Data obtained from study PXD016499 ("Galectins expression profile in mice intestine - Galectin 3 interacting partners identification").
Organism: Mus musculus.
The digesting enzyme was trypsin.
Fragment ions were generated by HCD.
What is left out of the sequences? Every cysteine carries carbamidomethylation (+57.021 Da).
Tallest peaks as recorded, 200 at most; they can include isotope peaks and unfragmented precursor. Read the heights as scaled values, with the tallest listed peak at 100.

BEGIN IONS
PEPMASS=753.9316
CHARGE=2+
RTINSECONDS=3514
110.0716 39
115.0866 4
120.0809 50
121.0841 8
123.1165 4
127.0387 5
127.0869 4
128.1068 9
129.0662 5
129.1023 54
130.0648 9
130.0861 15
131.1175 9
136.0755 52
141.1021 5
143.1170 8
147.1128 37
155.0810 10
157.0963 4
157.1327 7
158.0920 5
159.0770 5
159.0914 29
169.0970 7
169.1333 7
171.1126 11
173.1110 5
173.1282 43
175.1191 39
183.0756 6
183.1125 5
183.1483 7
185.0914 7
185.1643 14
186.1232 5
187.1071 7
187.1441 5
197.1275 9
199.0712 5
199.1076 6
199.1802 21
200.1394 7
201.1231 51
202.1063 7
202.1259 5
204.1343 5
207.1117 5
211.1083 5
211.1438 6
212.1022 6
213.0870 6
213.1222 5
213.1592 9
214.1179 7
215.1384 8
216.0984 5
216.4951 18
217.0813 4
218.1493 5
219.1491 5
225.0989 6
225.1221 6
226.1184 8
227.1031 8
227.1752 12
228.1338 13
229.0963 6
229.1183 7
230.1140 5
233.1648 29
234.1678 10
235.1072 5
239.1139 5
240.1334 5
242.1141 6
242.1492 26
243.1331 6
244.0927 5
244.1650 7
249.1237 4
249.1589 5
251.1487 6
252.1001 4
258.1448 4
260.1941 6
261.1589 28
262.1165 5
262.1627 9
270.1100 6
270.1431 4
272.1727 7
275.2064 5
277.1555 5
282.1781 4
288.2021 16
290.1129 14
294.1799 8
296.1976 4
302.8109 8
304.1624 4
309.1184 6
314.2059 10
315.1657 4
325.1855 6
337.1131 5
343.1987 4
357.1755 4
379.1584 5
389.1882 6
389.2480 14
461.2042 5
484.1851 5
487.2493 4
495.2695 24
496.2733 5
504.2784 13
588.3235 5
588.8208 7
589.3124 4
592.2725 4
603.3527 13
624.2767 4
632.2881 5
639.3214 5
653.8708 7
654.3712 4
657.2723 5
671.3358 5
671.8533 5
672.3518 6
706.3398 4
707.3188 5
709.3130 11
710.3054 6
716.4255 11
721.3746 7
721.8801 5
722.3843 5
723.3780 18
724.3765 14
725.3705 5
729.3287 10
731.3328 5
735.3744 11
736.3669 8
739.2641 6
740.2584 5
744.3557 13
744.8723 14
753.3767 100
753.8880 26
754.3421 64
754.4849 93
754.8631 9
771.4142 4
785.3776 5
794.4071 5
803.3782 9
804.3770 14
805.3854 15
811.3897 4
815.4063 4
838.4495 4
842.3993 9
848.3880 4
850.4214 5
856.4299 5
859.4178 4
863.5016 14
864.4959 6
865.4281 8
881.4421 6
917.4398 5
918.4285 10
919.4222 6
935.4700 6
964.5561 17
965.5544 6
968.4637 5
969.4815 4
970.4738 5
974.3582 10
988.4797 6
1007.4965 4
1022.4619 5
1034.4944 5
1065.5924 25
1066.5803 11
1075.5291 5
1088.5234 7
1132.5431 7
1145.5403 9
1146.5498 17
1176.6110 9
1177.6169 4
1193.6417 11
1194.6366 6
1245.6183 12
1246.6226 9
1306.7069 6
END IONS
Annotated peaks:
- 147.1128: y1
- 275.2064: y2
- 389.2480: y3
- 504.2784: y4
- 603.3527: y5
- 716.4255: y6
- 863.5016: y7
- 964.5561: y8
- 1065.5924: y9
- 1193.6417: y10
- 653.8708: y11(2+)
- 201.1231: b2
- 314.2059: b3
- 129.1023: y1-H2O
- 130.0861: y1-NH3
- 487.2493: y4-NH3
- 1176.6110: y10-NH3
- 588.3235: y10-H2O(2+)
- 588.8208: y10-NH3(2+)
- 183.1125: b2-H2O
- 296.1976: b3-H2O
- 672.3518: b12-NH3(2+)
- 173.1282: a2
- 325.1855: internal LQT-H2O
- 343.1987: internal LQT
- 120.0809: immonium F
- 121.0841: immonium F 13C
- 202.1259: b2 13C
- 654.3712: y11(2+) 13C
- 965.5544: y8 13C
- 1177.6169: y10-NH3 13C
- 1194.6366: y10 13C
Possible peptides:
* SLLQTTFLVDNKK - 0.99
Mods: none
Molecular formula: C68H115N17O21
Theoretical neutral mass: 1505.8453 Da
Cleavages seen: 11 of 12
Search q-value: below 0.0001
Taxon: Mus musculus